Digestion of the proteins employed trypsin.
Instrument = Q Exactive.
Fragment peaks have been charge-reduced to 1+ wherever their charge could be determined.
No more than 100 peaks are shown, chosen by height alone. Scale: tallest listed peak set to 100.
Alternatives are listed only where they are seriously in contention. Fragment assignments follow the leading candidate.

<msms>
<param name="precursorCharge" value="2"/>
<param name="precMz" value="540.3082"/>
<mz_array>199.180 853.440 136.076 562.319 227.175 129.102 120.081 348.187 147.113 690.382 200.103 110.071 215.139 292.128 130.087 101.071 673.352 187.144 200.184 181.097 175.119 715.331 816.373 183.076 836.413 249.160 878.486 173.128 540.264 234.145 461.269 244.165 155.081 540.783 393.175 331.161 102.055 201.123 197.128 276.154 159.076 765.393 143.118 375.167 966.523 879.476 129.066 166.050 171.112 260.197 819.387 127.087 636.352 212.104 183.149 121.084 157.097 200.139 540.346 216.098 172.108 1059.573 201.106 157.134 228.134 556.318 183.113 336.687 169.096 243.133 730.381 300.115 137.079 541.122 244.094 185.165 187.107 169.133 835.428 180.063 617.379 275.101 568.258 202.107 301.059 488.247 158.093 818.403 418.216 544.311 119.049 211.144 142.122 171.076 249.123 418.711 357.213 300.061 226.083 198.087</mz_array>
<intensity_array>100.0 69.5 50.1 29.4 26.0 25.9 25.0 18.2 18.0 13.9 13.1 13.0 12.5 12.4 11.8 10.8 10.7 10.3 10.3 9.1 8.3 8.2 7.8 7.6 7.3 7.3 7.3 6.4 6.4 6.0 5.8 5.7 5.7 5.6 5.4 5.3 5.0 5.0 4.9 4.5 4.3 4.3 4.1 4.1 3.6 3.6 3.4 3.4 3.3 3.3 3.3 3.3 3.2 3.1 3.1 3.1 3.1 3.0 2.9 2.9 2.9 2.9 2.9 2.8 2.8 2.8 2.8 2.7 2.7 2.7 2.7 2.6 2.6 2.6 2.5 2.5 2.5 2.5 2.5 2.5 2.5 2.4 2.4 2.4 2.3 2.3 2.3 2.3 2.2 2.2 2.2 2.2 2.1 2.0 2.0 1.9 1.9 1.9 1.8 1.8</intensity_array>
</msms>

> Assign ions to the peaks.
101.07 imm Q, 129.10 y1-H2O, 130.09 y1-NH3, 136.08 imm Y, 137.08 imm Y M+1, 147.11 y1, 187.14 internal TL-CO, 197.13 internal TL-H2O, 199.18 a2, 200.14 internal LN-CO, 200.18 a2 M+1, 215.14 internal TL, 227.18 b2, 228.13 internal LN, 234.15 y2, 292.13 internal YQ, 331.16 y3-NH3, 336.69 y6-H2O²⁺, 348.19 y3, 375.17 internal YQT-H2O, 393.18 internal YQT, 418.22 y7-H2O²⁺, 418.71 y7-NH3²⁺, 461.27 y4, 544.31 y5-H2O, 562.32 y5, 673.35 y6-NH3, 690.38 y6, 835.43 y7-H2O, 836.41 y7-NH3, 853.44 y7, 966.52 y8

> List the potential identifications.
- LIYQTLNSK (confident)

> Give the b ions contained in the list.
b2.

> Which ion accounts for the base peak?
For m/z 199.180, the assignment is a2: the first 2 residues (LI), charge 1+, minus CO.